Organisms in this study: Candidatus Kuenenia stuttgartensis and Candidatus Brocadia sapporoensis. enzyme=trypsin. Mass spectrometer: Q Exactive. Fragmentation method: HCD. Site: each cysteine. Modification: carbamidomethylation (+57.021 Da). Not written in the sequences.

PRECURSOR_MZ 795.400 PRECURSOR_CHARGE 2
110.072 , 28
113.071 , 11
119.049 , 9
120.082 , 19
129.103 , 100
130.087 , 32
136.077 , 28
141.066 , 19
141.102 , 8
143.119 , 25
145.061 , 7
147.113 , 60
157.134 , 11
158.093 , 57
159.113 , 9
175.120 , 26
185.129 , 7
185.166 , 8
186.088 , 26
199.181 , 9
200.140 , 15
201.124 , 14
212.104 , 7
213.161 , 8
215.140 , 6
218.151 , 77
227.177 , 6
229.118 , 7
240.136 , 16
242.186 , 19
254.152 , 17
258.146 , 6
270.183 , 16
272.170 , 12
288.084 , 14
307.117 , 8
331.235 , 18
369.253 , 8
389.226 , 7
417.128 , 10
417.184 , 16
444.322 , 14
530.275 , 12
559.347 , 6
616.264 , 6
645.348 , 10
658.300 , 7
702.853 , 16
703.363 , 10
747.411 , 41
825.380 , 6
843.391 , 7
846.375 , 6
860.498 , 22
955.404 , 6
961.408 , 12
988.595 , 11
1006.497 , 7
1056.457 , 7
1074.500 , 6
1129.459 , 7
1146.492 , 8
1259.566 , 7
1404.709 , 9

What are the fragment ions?
y1-H2O = 129.103; y1-NH3 = 130.087; y1 = 147.113; int. IA-CO = 157.134; a2 = 158.093; int. IA = 185.129; b2 = 186.088; int. LI-CO = 199.181; y2-H2O = 200.140; y2-NH3 = 201.124; y2 = 218.151; int. LI = 227.177; int. DL = 229.118; int. EK-H2O = 240.136; int. KI = 242.186; int. EK = 258.146; int. N[Deamidated]GD = 288.084; y3 = 331.235; int. N[Deamidated]GDE = 417.128; int. IGMD = 417.184; y4 = 444.322; y5 = 559.347; y12++ = 645.348; y13++ = 702.853; y7 = 747.411; b8-H2O = 825.380; b8 = 843.391; y8 = 860.498; y9 = 988.595; b11-NH3 = 1129.459; b11 = 1146.492; b12 = 1259.566; y13 = 1404.709

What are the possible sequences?
NAN[Deamidated]GDEKIGMDLIAK
Conf.: 98%

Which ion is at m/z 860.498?
That's y8 at m/z 860.498, in other words the last 8 residues (IGMDLIAK), charge 1+.

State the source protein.
Chaperonin GroEL (groEL, Q1PY41, Kuenenia stuttgartiensis), residues 432 to 446.

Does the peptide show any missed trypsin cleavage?
The count is 1, after K7.

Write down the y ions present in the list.
y1, y2, y3, y4, y5, y7, y8, y9, y12 and y13.